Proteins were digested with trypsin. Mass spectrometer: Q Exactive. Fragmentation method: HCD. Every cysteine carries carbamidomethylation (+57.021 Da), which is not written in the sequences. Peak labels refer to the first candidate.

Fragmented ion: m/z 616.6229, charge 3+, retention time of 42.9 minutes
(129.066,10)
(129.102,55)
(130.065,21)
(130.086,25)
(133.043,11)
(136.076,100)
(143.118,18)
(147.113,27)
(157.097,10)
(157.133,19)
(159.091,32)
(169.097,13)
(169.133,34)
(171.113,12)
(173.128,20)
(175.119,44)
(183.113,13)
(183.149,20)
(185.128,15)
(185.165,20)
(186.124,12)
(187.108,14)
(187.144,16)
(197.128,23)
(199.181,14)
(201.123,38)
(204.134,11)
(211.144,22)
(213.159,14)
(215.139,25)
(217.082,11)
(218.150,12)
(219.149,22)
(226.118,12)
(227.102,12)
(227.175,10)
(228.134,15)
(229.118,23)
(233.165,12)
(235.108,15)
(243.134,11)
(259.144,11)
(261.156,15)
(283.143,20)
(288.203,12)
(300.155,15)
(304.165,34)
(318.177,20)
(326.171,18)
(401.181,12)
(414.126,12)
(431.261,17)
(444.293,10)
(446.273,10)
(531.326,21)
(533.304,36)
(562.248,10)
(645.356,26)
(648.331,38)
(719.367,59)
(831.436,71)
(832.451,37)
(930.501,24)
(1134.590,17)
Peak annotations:
175.12: y1 +R
446.27: y4 +TIG
533.30: y5 +S
648.33: y6 +D
719.37: y7 +A
832.45: y8 +I
414.13: b5-18
133.04: imm C(cam)
Proposed peptides:
1) N[Deamidated]GDGSPVECVIADSTIGR (fair, 80%)
Precursor neutral mass: 1846.847 Da